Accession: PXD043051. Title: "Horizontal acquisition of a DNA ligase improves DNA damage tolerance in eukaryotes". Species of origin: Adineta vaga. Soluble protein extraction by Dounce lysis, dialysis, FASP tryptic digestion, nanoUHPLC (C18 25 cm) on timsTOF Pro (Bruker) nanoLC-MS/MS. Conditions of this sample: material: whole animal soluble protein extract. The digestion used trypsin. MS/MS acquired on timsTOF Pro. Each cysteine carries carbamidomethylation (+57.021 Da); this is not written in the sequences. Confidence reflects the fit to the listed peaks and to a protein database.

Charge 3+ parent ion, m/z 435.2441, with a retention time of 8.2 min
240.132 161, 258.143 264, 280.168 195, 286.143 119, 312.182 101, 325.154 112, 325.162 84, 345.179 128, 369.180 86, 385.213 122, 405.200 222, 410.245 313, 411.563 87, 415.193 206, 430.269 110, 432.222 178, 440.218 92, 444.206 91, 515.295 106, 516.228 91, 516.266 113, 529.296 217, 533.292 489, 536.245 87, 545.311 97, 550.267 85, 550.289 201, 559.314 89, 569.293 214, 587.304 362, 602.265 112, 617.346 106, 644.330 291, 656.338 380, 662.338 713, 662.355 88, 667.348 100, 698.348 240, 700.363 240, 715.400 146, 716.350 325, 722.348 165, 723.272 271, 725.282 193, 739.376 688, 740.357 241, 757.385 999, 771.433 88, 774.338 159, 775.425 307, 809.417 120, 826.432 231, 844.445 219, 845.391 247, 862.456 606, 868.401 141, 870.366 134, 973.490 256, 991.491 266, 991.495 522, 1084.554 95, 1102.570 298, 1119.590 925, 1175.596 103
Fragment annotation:
- 405.200: y3 +EEK
- 533.292: y4 +K
- 662.338: y5 +E
- 775.425: y6 +L
- 862.456: y7 +S
- 991.495: y8 +E
- 1119.590: y9 +K
- 411.563: y10^3+ +L
- 529.296: b5
- 771.433: b7 +LE
- 258.143: y2-18
- 516.266: y4-17
- 644.330: y5-18
- 844.445: y7-18
- 973.490: y8-18
- 1102.570: y9-17
- 345.179: int(KES)
- 516.228: int(EKEE)
Proposed peptides: {"ALKESLEKEEK": "99%"}
Mods: none | Elemental formula: C56H98N14O21 | Mass error: +5.6 ppm | Matched intensity: 39% | Cleavages seen: 8 of 10 | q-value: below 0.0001 | Neutral mass: 1302.710 Da